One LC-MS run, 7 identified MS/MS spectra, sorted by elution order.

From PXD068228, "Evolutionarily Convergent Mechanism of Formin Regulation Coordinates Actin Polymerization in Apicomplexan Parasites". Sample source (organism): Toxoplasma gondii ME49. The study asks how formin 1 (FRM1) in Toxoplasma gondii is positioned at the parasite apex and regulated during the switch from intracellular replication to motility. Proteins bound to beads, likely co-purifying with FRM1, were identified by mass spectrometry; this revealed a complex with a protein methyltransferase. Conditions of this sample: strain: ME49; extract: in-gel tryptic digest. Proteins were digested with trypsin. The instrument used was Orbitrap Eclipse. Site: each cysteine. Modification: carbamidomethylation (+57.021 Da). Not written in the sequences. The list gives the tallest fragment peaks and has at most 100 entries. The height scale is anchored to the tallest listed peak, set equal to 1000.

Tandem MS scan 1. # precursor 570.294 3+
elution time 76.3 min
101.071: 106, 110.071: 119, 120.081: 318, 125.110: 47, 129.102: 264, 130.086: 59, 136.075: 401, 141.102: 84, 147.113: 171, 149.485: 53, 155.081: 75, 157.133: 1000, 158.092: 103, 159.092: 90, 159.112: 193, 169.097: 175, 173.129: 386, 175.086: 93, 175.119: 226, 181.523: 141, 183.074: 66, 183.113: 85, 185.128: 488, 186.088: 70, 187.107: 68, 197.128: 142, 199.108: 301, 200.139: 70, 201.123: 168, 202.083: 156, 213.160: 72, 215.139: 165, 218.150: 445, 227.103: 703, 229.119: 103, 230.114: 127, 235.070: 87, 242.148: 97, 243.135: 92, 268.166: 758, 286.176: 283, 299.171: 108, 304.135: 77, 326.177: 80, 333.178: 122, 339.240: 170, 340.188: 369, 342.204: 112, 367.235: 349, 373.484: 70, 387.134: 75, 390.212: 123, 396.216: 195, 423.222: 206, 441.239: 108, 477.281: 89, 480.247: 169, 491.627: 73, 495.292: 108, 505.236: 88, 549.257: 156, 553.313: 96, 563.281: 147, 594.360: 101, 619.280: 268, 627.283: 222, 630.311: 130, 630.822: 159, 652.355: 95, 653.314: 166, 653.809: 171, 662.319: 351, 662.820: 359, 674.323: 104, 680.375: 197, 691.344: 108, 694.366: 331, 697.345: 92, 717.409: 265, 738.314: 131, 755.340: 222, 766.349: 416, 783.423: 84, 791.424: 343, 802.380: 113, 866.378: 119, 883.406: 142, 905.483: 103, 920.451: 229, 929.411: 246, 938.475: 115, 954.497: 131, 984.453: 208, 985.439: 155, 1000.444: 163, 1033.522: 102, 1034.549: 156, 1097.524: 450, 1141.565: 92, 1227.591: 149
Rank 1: ALTVPELTQQM[Oxidation]FDAK with an M+1 precursor
Probability: 90%
Modifications: oxidation on M11; Bonds covered: 12 of 14
Assigned peaks: {"a(2)": 157.133, "b(3)-H2O": 268.166, "b(2)": 185.128, "y(9)": 1097.524, "y(2)": 218.150, "int PEL": 340.188, "y(11)²⁺ isotope": 662.820, "y(11)²⁺": 662.319, "b(4)-H2O": 367.235, "imm(F)": 120.081, "b(3)": 286.176, "y(1)-H2O": 129.102, "y(8)-CH4SO": 920.451, "y(6)": 755.340, "y(5)": 627.283, "y(8)": 984.453, "y(11)-NH3²⁺": 653.809, "y(1)": 147.113, "y(4)": 480.247, "y(2)-NH3": 201.123, "y(11)-H2O²⁺": 653.314, "y(5)-CH4SO": 563.281, "y(7)": 883.406, "y(6)-NH3": 738.314, "y(3)": 333.178, "y(7)-NH3": 866.378, "int PELT": 441.239, "y(6)-CH4SO": 691.344, "imm(Q)": 101.071, "y(2)-H2O": 200.139, "y(1)-NH3": 130.086}

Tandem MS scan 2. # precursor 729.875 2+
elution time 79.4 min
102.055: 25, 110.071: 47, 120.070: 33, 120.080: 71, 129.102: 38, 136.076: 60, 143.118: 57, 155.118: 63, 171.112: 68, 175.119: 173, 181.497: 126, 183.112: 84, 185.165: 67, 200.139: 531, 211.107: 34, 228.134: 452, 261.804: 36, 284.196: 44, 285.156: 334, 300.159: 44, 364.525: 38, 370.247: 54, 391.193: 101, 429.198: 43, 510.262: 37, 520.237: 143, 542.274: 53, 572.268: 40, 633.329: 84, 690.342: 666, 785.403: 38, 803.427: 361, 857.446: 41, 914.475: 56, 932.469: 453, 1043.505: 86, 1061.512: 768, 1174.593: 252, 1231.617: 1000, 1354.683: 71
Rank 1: NLGLEELGIETDR
Probability: 99%
Modifications: none; Bonds covered: 9 of 12
Assigned peaks: {"y(11)": 1231.617, "y(9)": 1061.512, "y(6)": 690.342, "a(2)": 200.139, "y(8)": 932.469, "b(2)": 228.134, "y(7)": 803.427, "b(3)": 285.156, "y(10)": 1174.593, "y(1)": 175.119, "y(4)": 520.237, "y(3)": 391.193, "y(9)-H2O": 1043.505, "int LG": 171.112, "int LG-CO": 143.118, "int LGL": 284.196, "int GLEE": 429.198, "b(2)-NH3": 211.107, "imm(E)": 102.055}

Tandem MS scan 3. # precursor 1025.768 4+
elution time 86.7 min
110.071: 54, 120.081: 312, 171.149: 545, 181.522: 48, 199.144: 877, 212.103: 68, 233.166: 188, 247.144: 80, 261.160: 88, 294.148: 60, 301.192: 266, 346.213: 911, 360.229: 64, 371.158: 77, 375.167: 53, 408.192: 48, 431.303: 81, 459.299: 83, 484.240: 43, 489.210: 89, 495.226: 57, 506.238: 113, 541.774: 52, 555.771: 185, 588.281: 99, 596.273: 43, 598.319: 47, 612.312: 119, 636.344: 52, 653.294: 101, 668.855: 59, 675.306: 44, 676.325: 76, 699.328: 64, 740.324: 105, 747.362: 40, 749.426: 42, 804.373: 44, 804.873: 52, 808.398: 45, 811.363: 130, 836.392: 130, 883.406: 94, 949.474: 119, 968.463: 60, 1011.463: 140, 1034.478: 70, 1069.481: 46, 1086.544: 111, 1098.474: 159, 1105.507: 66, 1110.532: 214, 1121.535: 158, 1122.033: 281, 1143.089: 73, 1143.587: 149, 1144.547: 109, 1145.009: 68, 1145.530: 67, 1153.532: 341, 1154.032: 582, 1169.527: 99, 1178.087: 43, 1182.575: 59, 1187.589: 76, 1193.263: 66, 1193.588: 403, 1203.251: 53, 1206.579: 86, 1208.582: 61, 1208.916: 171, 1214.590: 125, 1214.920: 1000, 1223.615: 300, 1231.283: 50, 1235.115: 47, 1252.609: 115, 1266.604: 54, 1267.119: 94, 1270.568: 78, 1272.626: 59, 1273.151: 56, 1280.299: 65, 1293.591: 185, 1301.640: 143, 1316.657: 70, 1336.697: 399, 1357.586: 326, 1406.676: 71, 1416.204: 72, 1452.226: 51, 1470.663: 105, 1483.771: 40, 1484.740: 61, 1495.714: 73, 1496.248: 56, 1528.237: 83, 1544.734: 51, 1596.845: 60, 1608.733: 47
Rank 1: VVFLPNYNVSHAQVIIPASDLSQHISTAGTEASGTSNM[Oxidation]K
Probability: 99%
Modifications: oxidation on M38; Bonds covered: 20 of 38
Assigned peaks: {"b(3)": 346.213, "b(2)": 199.144, "y(23)²⁺ isotope": 1154.032, "a(2)": 171.149, "y(23)²⁺": 1153.532, "y(14)": 1357.586, "imm(F)": 120.081, "y(23)-CH4SO²⁺ isotope": 1122.033, "y(14)-CH4SO": 1293.591, "y(11)": 1098.474, "y(23)-CH4SO²⁺": 1121.535, "y(8)": 811.363, "y(35)³⁺": 1214.590, "y(23)-H2O²⁺": 1144.547, "y(7)": 740.324, "y(15)": 1470.663, "y(6)": 653.294, "int PNYNV": 588.281, "y(12)": 1169.527, "int PNYN": 489.210, "b(4)": 459.299, "a(4)": 431.303, "y(13)": 1270.568, "int PASD": 371.158, "y(7)-CH4SO": 676.325, "y(28)-H2O²⁺": 1406.676, "y(11)-CH4SO": 1034.478, "y(23)-NH3²⁺": 1145.009, "y(12)-CH4SO": 1105.507, "int VFL": 360.229, "y(2)": 294.148, "y(19)²⁺": 968.463, "y(4)": 495.226, "y(25)²⁺": 1266.604, "imm(H)": 110.071, "int PNY": 375.167, "y(16)²⁺ isotope": 804.873, "y(3)": 408.192, "y(21)²⁺": 1069.481, "int PNYNVS": 675.306, "y(16)²⁺": 804.373, "y(5)": 596.273, "int PASDL": 484.240, "y(8)-CH4SO": 747.362}

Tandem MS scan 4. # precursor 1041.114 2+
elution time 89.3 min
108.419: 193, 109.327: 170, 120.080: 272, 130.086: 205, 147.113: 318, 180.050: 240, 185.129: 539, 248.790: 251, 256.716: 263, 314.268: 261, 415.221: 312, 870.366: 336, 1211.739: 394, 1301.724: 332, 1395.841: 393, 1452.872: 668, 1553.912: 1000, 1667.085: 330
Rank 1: ALETLTGALFQRPPVVAAVK
Probability: 90%
Modifications: none; Bonds covered: 8 of 19
Assigned peaks: {"y(15)": 1553.912, "y(14)": 1452.872, "b(2)": 185.129, "y(11)": 1211.739, "y(13)": 1395.841, "b(12)": 1301.724, "y(1)": 147.113, "b(4)": 415.221, "imm(F)": 120.080, "y(1)-NH3": 130.086}

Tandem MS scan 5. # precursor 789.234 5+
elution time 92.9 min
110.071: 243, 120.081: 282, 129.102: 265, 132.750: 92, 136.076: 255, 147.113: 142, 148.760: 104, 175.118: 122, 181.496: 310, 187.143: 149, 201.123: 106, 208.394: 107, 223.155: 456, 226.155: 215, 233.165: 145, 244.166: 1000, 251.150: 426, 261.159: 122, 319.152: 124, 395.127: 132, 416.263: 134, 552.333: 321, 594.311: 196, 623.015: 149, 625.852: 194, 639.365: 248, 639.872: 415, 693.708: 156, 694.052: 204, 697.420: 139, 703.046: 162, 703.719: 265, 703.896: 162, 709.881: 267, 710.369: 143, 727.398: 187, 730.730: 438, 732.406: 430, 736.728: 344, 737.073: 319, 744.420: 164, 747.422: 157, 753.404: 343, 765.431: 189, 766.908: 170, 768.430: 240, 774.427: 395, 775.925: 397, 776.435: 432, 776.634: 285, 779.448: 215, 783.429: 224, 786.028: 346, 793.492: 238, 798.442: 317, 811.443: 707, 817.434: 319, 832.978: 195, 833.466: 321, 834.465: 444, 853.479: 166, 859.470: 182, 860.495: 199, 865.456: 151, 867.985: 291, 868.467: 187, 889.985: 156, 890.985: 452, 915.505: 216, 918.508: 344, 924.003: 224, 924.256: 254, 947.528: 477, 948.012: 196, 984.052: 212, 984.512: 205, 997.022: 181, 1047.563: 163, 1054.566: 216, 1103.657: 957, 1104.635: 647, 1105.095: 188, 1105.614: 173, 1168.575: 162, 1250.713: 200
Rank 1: HIQLAVRNDEELSKFLGGVTIASGGVM[Oxidation]PNVHSVLLPK
Probability: 90%
Modifications: oxidation on M27; Bonds covered: 17 of 36
Assigned peaks: {"y(2)": 244.166, "y(10)": 1103.657, "y(16)²⁺": 811.443, "b(16)²⁺": 947.528, "a(2)": 223.155, "b(15)²⁺": 890.985, "parent-CH4SO⁵⁺": 776.435, "y(14)²⁺": 732.406, "b(2)": 251.150, "y(15)²⁺": 775.925, "b(21)³⁺": 774.427, "y(18)²⁺": 918.508, "b(20)³⁺": 736.728, "y(10)²⁺": 552.333, "b(14)²⁺": 817.434, "y(17)²⁺": 867.985, "parent-CH4SO⁵⁺ isotope": 776.634, "imm(F)": 120.081, "b(12)²⁺": 709.881, "y(1)-H2O": 129.102, "imm(H)": 110.071, "y(7)": 793.492, "b(8)-NH3": 915.505, "y(16)-CH4SO²⁺": 779.448, "y(2)-H2O": 226.155, "b(15)³⁺": 594.311, "y(11)²⁺": 625.852, "y(17)-NH3²⁺": 859.470, "y(15)-H2O²⁺": 766.908, "b(9)": 1047.563, "y(13)²⁺": 703.896, "b(19)³⁺": 703.046, "int FL-CO": 233.165, "y(1)": 147.113, "int FL": 261.159, "int LS": 201.123}

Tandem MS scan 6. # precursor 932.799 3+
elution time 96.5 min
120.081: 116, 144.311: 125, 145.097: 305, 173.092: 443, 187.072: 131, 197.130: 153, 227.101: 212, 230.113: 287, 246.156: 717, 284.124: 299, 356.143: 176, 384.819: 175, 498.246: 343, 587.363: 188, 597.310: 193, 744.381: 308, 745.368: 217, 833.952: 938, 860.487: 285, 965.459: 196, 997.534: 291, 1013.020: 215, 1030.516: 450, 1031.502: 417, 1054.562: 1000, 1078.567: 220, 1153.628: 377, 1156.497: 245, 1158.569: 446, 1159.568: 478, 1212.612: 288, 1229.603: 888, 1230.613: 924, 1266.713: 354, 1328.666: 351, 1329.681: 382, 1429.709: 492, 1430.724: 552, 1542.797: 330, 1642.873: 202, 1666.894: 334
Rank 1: TAGEGPEEVDVAVLTVAQTNAFVHDAR
Probability: 90%
Modifications: none; Bonds covered: 12 of 26
Assigned peaks: {"y(11) isotope": 1230.613, "y(11)": 1229.603, "y(2)": 246.156, "y(13) isotope": 1430.724, "y(13)": 1429.709, "y(10) isotope": 1159.568, "y(9)": 1030.516, "y(10)": 1158.569, "b(2)": 173.092, "y(12) isotope": 1329.681, "y(12)": 1328.666, "y(4)": 498.246, "y(14)": 1542.797, "y(6)": 744.381, "a(2)": 145.097, "int EGP": 284.124, "b(3)": 230.113, "y(5)": 597.310, "int PEE": 356.143, "imm(F)": 120.081}

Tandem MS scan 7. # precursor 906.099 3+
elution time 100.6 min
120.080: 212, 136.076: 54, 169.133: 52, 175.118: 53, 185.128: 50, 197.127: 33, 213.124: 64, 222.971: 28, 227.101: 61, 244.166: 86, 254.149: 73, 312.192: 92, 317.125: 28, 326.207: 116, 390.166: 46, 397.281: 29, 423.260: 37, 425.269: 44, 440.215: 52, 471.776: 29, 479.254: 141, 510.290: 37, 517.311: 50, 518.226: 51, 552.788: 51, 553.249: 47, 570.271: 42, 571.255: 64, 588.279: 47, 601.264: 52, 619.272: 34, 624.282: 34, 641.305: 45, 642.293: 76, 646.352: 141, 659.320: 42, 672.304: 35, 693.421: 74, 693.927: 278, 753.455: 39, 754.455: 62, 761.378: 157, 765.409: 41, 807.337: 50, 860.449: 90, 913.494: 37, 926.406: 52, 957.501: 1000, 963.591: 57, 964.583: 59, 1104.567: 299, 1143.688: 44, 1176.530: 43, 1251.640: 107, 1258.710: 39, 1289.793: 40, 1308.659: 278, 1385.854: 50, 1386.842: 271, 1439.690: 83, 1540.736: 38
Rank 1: ATVANMAPEYGATMGFFPVDEQTLR
Probability: 99%
Modifications: none; Bonds covered: 13 of 24
Assigned peaks: {"y(8)": 957.501, "y(9)": 1104.567, "y(11)": 1308.659, "imm(F)": 120.080, "y(6)": 761.378, "y(5)": 646.352, "y(8)²⁺": 479.254, "y(10)": 1251.640, "y(7)": 860.449, "a(3)": 244.166, "y(12)": 1439.690, "b(7)-NH3": 642.293, "b(3)-H2O": 254.149, "b(6)-NH3": 571.255, "int PE": 227.101, "imm(Y)": 136.076, "y(1)": 175.118, "int PV-CO": 169.133, "b(5)-NH3": 440.215, "y(9)²⁺": 552.788, "int PEYGA": 518.226, "y(4)": 517.311, "b(6)": 588.279, "int PEY": 390.166, "b(7)-H2O": 641.305, "b(12)": 1176.530, "b(7)": 659.320, "b(6)-H2O": 570.271, "y(13)": 1540.736, "int PEYGAT": 619.272, "int PV": 197.127}